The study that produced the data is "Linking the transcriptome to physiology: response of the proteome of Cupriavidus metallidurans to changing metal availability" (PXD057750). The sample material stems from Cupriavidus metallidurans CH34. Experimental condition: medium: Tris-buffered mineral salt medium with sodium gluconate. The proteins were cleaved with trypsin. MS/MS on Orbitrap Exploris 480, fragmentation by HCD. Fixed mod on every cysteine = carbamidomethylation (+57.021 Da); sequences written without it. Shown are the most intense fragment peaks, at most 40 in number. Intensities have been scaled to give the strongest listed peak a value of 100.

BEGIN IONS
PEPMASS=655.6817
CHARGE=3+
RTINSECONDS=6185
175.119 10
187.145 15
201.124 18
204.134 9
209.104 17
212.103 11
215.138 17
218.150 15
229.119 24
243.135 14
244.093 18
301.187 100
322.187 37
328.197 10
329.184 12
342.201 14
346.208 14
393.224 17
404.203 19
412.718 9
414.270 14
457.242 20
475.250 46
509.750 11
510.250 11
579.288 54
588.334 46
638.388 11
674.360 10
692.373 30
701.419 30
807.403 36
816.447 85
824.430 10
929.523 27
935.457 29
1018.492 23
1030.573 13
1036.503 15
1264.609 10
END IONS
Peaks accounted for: 218.150 [y2+], 346.208 [y3+], 475.250 [y4+], 588.334 [y5+], 701.419 [y6+], 816.447 [y7+], 929.523 [y8+], 1030.573 [y9+], 322.187 [b3+], 393.224 [b4+], 579.288 [b6+], 692.373 [b7+], 807.403 [b8+], 404.203 [b8++], 935.457 [b9+], 1036.503 [b10+], 1264.609 [b12+], 201.124 [y2-NH3+], 328.197 [y3-H2O+], 329.184 [y3-NH3+], 457.242 [y4-H2O+], 674.360 [b7-H2O+], 1018.492 [b10-H2O+], 509.750 [b10-H2O++], 187.145 [int(TL-CO)], 209.104 [int(AH)], 215.138 [int(TL)], 229.119 [int(ID)], 243.135 [int(EI)], 244.093 [int(DQ)], 342.201 [int(LDL)], 510.250 [b10-H2O++ isotope]
Call: LAHAGEIDQTLDLIEQAK (0.99)
Modified residues: none
Formula: C85H141N23O30
Error: +0.9 ppm
Bond coverage: 13 of 17
Species: Cupriavidus metallidurans
Neutral mass: 1964.023 Da